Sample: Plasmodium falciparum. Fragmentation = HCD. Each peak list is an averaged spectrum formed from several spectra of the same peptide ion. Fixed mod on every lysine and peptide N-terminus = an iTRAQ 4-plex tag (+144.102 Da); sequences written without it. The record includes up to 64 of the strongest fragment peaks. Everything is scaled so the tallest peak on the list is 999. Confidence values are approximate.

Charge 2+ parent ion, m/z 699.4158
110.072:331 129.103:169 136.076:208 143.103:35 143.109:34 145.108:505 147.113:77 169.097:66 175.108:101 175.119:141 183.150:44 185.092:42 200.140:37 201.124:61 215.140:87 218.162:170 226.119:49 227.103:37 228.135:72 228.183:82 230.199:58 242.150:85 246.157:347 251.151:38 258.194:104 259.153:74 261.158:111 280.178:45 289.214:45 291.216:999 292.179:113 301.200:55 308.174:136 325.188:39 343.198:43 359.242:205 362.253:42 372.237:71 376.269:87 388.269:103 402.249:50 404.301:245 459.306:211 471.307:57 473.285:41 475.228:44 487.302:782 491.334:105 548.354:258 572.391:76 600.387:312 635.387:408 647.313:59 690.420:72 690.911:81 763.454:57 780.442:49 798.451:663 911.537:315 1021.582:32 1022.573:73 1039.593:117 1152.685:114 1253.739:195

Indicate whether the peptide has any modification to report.
No, none.

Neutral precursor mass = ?
From (m/z − 1.00728) × 2 we get 1396.817 Da.

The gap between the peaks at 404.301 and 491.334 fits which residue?
Observed difference: 87.033. Matching residue: serine (S). Residue mass: 87.032.

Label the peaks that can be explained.
291.216: y1, 487.302: b3, 798.451: y6, 145.108: tag ion, 635.387: y5, 246.157: b1, 911.537: y7, 600.387: b4, 548.354: y4, 404.301: y2, 459.306: a3, 136.076: imm Y, 359.242: b2, 218.162: a1, 1039.593: y8, 1152.685: y9, 491.334: y3, 242.150: int LQ, 690.911: prec-NH3^2+, 572.391: a4, 1022.573: y8-NH3, 690.420: prec-H2O^2+, 201.124: int SL, 763.454: b5, 780.442: y6-H2O, 1021.582: y8-H2O

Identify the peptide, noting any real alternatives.
  TLQIYSGSLK, 99%

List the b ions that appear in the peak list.
b1, b2, b3, b4 and b5.